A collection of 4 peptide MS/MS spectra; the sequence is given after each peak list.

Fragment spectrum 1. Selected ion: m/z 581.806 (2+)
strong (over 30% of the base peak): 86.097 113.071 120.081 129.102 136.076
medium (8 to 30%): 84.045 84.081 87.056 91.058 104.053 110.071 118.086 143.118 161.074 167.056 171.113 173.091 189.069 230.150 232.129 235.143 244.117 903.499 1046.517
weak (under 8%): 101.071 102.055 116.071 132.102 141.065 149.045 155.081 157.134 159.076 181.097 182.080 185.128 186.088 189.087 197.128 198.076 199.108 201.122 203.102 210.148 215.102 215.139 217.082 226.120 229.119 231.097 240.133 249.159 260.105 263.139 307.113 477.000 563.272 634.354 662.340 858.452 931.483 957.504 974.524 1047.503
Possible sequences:
* GMAFRVPTANV | firm, 99%
Elemental formula: C51H83N15O14S
Calculated monoisotopic mass: 1161.5965 Da
Matched intensity: 24%
Peak annotations: 87.056 [immonium N]; 104.053 [immonium M]; 118.086 [y_1]; 120.081 [immonium F]; 161.074 [a_2]; 189.069 [b_2]; 215.102 [y_2-NH3]; 232.129 [y_2]; 260.105 [b_3]; 563.272 [b_5]; 662.340 [b_6]; 903.499 [y_8]; 931.483 [b_9]; 957.504 [y_9-NH3]; 974.524 [y_9]

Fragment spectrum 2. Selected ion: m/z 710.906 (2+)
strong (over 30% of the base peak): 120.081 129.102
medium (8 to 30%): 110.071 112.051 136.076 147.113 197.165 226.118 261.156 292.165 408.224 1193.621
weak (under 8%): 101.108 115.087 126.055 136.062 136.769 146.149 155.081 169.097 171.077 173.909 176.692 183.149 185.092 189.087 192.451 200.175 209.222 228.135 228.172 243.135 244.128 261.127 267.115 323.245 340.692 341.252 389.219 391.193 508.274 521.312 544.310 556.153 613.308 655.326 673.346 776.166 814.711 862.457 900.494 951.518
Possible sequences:
* KVLETTVEIFNK | firm, 99%
Elemental formula: C65H109N15O20
Calculated monoisotopic mass: 1419.7973 Da
Matched intensity: 52%
Peak annotations: 101.108 [a_1]; 120.081 [immonium F]; 129.102 [y_1-H2O]; 147.113 [y_1]; 200.175 [a_2]; 228.172 [b_2]; 244.128 [y_2-NH3]; 261.156 [y_2]; 323.245 [b_3-H2O]; 341.252 [b_3]; 391.193 [y_3-NH3]; 408.224 [y_3]; 521.312 [y_4]; 900.494 [b_8]; 951.518 [y_8]; 1193.621 [y_10]

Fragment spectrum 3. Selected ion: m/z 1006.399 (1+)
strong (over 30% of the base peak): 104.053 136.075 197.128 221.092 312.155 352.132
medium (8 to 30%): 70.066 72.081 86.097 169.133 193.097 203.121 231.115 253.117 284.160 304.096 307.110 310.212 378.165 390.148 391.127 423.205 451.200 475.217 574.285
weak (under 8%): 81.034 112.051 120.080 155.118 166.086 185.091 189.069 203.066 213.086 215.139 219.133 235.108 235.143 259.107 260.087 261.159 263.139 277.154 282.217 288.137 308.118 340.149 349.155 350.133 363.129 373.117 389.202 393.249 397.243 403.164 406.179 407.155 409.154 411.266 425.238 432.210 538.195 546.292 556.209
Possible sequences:
* GYMVMGDSF | firm, 98%
Elemental formula: C44H63N9O14S2
Calculated monoisotopic mass: 1005.3936 Da
Matched intensity: 57%
Peak annotations: 72.081 [immonium V]; 104.053 [immonium M]; 120.080 [immonium F]; 136.075 [immonium Y]; 166.086 [y_1]; 189.069 [int. MG]; 193.097 [a_2]; 203.066 [int. DS]; 203.121 [int. MV-CO]; 221.092 [b_2]; 231.115 [int. MV]; 235.108 [y_2-H2O]; 253.117 [y_2]; 260.087 [int. GDS]; 288.137 [int. VMG]; 304.096 [int. MGD]; 350.133 [y_3-H2O]; 352.132 [b_3]; 391.127 [int. MGDS]; 403.164 [int. VMGD]; 407.155 [y_4-H2O]; 423.205 [a_4]; 451.200 [b_4]; 538.195 [y_5-H2O]; 556.209 [y_5]

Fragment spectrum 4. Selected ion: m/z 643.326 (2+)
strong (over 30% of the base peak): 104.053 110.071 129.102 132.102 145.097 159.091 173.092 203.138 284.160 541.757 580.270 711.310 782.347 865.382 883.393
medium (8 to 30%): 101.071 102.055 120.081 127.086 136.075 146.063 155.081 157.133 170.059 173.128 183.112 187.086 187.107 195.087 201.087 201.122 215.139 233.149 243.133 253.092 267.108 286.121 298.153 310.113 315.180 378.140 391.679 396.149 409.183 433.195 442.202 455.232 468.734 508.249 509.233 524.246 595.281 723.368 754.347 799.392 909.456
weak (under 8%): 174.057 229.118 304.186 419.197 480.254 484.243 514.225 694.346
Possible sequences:
* HEEIAMATVTAL | firm, 99%
Elemental formula: C55H92N14O19S
Calculated monoisotopic mass: 1284.6384 Da
Matched intensity: 39%
Peak annotations: 102.055 [immonium E]; 104.053 [immonium M]; 110.071 [immonium H]; 132.102 [y_1]; 203.138 [y_2]; 267.108 [b_2]; 304.186 [y_3]; 378.140 [b_3-H2O]; 391.679 [b_7^2+]; 396.149 [b_3]; 433.195 [b_8-H2O^2+]; 442.202 [b_8^2+]; 509.233 [b_4]; 580.270 [b_5]; 711.310 [b_6]; 754.347 [a_7]; 782.347 [b_7]; 865.382 [b_8-H2O]; 883.393 [b_8]

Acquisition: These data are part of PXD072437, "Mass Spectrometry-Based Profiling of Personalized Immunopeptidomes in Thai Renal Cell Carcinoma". Source species: Homo sapiens. Tissue pulverised and lysed; HLA class I complexes immunopurified with W6/32 antibody on Protein G; peptides eluted in 10% acetic acid; offline RP-HPLC into 11 pooled fractions; nano LC-MS/MS on Q Exactive, label-free. Protease: none. The instrument used was Q Exactive HF.